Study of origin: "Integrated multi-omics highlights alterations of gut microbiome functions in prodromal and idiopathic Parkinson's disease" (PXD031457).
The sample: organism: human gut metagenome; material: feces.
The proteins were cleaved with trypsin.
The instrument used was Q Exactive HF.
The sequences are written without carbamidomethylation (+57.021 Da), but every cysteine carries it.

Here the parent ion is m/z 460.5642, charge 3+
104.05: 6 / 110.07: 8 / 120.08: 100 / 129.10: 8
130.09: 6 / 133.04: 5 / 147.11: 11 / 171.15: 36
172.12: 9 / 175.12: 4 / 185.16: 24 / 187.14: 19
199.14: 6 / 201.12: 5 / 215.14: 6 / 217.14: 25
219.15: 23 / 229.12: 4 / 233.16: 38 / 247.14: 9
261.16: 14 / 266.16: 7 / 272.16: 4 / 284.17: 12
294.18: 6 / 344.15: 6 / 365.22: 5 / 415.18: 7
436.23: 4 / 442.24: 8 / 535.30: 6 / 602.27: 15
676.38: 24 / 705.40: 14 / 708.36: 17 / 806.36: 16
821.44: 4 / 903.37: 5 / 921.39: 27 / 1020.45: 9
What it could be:
- LFVVDGFCGTHK (0.99)
Modifications: only the fixed ones | Mass error: +0.3 ppm | Neutral mass: 1378.671 Da | Order not shown by the fragments: L1-F2, G6-F7, G9-T10
Matched peaks: 147.11 -> y1 | 284.17 -> y2 | 442.24 -> y4 | 602.27 -> y5 | 806.36 -> y7 | 921.39 -> y8 | 1020.45 -> y9 | 261.16 -> b2 | 129.10 -> y1-H2O | 130.09 -> y1-NH3 | 266.16 -> y2-H2O | 903.37 -> y8-H2O | 233.16 -> a2 | 171.15 -> int VV-CO | 199.14 -> int VV | 219.15 -> int FV-CO | 247.14 -> int FV | 110.07 -> imm H | 120.08 -> imm F | 133.04 -> imm C(cam)